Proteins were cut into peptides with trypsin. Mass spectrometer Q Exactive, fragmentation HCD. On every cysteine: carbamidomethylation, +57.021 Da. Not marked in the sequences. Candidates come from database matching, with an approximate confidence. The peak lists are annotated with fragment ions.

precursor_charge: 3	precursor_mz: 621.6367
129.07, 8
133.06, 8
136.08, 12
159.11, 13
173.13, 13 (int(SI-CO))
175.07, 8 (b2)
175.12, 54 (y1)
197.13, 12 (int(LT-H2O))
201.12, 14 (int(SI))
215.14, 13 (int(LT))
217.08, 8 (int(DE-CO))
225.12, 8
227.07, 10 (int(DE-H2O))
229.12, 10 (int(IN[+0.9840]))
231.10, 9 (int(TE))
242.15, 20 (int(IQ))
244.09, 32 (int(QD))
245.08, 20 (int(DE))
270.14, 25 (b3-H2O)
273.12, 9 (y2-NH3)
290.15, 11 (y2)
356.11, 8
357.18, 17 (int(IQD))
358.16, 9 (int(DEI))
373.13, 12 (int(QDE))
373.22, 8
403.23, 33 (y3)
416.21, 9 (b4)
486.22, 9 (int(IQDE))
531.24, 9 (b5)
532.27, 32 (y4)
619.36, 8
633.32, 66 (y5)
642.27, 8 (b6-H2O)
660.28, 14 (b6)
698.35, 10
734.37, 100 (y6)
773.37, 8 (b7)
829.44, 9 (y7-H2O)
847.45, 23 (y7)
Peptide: SSIQDEIN[+0.9840]QLTTEIDR 75%; else SSIQDEINQ[+0.9840]LTTEIDR 15%; else SSIQDEINQLTTEIDR via the M+1 peak 5%
Protein match: Flagellin (flaA, O31059); Precursor neutral mass: 1861.888 Da